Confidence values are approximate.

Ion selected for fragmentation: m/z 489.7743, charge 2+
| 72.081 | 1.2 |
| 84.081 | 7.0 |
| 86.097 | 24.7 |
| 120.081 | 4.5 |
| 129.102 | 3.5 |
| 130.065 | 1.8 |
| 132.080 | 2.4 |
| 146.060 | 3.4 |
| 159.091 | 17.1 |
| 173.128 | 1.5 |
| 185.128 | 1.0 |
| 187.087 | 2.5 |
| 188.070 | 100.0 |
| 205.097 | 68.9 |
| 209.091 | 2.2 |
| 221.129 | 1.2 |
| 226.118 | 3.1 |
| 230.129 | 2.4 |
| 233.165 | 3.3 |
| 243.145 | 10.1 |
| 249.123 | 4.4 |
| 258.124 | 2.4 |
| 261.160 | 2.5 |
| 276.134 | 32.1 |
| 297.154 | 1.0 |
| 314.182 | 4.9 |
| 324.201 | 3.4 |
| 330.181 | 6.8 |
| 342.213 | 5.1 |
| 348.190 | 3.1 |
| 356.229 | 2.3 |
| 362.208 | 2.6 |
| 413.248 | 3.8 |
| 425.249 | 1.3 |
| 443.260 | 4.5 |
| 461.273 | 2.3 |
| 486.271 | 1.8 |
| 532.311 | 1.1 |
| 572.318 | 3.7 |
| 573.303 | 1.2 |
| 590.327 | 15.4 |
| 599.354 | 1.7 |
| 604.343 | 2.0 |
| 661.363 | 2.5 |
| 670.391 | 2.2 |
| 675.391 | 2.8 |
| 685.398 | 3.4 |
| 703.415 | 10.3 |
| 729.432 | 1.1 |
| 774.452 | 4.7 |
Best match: NKVTFIAW (confident, 99%)
Modifications: none
Theoretical neutral mass: 977.5335 Da
Precursor mass error: +0.6 ppm
Matched intensity: 64%
Cleavages seen: 6 of 7
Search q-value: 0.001
Species: Sordaria macrospora
Precursor neutral mass: 977.534 Da
Order not shown by the fragments: N1-K2
Peak assignments:
immonium V: 72.081
immonium K-NH3: 84.081
immonium L/I: 86.097
immonium F: 120.081
immonium W: 159.091
internal IA: 185.128
y1-H2O: 187.087
y1: 205.097
internal TF-CO: 221.129
b2-NH3: 226.118
internal FI-CO: 233.165
b2: 243.145
internal TF: 249.123
y2-H2O: 258.124
internal FI: 261.160
y2: 276.134
b3-H2O: 324.201
internal VTF-H2O: 330.181
b3: 342.213
internal VTF: 348.190
internal TFI: 362.208
b4-H2O: 425.249
b4: 443.260
internal VTFI: 461.273
b5-H2O: 572.318
b5-NH3: 573.303
b5: 590.327
b6-H2O: 685.398
b6: 703.415
b7: 774.452

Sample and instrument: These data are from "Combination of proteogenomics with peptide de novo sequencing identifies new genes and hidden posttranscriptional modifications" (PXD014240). Derived from Sordaria macrospora. Recorded for this sample: strain: R19027 (wild type); genotype: wild type; genome: PRJNA391581; material: mycelium; time: 7 days; medium: BMM liquid medium; method: trypsin digestion, pH 8. Cleaved with trypsin.